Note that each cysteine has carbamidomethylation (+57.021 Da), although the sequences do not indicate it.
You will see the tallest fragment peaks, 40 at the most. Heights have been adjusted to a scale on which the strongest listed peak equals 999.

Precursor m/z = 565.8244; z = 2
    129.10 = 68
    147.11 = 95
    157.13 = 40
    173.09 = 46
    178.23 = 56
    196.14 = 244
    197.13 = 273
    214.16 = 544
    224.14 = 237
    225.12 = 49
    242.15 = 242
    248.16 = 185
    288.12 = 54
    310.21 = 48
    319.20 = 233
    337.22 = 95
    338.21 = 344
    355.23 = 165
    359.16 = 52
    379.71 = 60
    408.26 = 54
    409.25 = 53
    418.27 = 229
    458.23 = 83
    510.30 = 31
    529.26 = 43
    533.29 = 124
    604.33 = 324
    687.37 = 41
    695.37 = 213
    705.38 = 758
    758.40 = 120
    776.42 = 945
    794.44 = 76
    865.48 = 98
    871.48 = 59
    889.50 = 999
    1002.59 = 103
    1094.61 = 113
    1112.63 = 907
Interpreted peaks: 147.11 (y1 +K) | 248.16 (y2 +T) | 319.20 (y3 +A) | 418.27 (y4 +V) | 533.29 (y5 +D) | 604.33 (y6 +A) | 705.38 (y7 +T) | 776.42 (y8 +A) | 889.50 (y9 +L) | 1002.59 (y10 +L) | 242.15 (b2 +QL) | 355.23 (b3 +L) | 129.10 (y1-18) | 687.37 (y7-18) | 758.40 (y8-18) | 379.71 (y8-18^2+) | 871.48 (y9-18) | 224.14 (b2-18) | 225.12 (b2-17) | 337.22 (b3-18) | 338.21 (b3-17) | 408.26 (b4-18) | 409.25 (b4-17) | 510.30 (b5-17) | 695.37 (b7-18) | 794.44 (b8-18) | 865.48 (b9-18) | 214.16 (a2) | 173.09 (internal-AT) | 288.12 (internal-TAD) | 359.16 (internal-ATAD)
Sequence: QLLATADVATK, 99%
Theoretical neutral mass: 1129.6343 Da
Matched intensity: 79%
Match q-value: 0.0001
Protein's organism: Trichoplusia ni
Observed mass: 1129.634 Da

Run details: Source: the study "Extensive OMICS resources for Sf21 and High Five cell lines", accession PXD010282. Organisms in this study: Spodoptera frugiperda and Trichoplusia ni. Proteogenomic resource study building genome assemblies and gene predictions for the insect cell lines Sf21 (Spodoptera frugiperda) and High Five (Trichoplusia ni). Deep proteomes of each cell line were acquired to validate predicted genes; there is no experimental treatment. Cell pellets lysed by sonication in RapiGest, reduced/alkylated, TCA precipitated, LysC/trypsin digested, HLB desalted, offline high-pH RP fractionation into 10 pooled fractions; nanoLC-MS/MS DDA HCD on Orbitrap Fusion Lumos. Conditions of this sample: strain: High Five; material: cells; extract: tryptic peptides, high pH reversed-phase prefractionated; method: MaxQuant Andromeda peak list, HCD FTMS. Protein digestion was performed with trypsin. Peaks come from MaxQuant's processed lists, in which most multiply charged fragments are given as 1+.